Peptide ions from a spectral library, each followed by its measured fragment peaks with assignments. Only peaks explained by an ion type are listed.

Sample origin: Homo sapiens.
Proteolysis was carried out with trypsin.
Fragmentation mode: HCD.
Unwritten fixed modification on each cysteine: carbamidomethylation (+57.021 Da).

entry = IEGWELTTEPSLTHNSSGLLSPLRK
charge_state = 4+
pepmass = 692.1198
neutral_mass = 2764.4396
MZ rel_int assignment
102.06 17 immonium E
110.07 32 immonium H
129.10 33 y1-H2O
130.09 24 y1-NH3
147.11 37 y1
159.09 30 immonium W
173.13 20 int. SL-CO
183.15 18 int. PL-CO
185.09 19 int. PS
201.12 27 int. SL
203.10 12 int. TT
211.14 16 int. PL
215.14 70 a2
243.13 54 b2
300.16 17 b3
373.15 21 int. EGW
458.24 13 a4
486.24 10 b4
513.35 19 y4
569.66 15 y16+++
600.39 23 y5
654.87 12 y12++
713.46 13 y6
844.98 17 y16-H2O++
853.98 100 y16++
969.03 31 y18++
1019.56 24 y19++
1076.09 16 y20++
Estimated probability: 98%